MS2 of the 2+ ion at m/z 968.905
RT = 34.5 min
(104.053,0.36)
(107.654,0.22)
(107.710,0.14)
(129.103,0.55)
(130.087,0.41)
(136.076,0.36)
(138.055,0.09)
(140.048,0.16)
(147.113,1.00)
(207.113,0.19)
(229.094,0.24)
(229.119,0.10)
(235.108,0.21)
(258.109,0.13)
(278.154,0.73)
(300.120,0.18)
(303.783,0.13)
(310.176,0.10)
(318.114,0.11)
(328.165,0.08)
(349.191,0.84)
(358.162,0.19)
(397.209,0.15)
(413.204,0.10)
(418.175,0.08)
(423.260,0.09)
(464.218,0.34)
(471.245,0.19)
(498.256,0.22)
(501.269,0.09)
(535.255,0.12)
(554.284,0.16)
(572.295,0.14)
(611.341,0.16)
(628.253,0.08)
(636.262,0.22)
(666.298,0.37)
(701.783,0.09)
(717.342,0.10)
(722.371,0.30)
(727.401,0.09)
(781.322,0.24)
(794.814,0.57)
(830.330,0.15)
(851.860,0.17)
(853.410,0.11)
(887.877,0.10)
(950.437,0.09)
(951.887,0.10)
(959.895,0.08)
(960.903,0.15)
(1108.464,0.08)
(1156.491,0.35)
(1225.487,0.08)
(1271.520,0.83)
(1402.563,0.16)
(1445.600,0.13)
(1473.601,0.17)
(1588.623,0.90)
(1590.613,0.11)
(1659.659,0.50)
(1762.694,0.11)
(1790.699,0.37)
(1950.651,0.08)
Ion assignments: 147.113 = y1 +K; 278.154 = y2 +M; 349.191 = y3 +A; 464.218 = y4 +D; 535.255 = y5 +A; 666.298 = y6 +M; 781.322 = y7 +D; 1445.600 = y12; 851.860 = y14^2 +EQ; 235.108 = b2 +YA; 1156.491 = b9; 1271.520 = b10 +D; 636.262 = b10^2; 1402.563 = b11 +M; 701.783 = b11^2; 1473.601 = b12 +A; 1588.623 = b13 +D; 794.814 = b13^2; 1659.659 = b14 +A; 830.330 = b14^2; 1790.699 = b15 +M; 129.103 = y1-18; 130.087 = y1-17; 207.113 = a2; 959.895 = parent-18^2; 258.109 = internal-EQ; 318.114 = internal-DMA; 104.053 = imm M; 136.076 = imm Y
What it could be: {"YAEQTERYDDMADAMK": "99%"}
PTMs: none
Calculated monoisotopic mass: 1935.7979 Da
Backbone bonds with an ion: 9 of 15
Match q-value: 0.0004
Protein match: 14-3-3-like protein 2 (LOC116286467, A0A6P8H7Y1)
Protein positions: 14-29
Precursor neutral mass: 1935.795 Da

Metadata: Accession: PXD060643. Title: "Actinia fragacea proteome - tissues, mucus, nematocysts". Sample origin: Actinia fragacea. Sample conditions: extract: SDT buffer protein extract, trypsin digest. Proteins were digested with trypsin. Instrument: Q Exactive HF; fragmentation: HCD.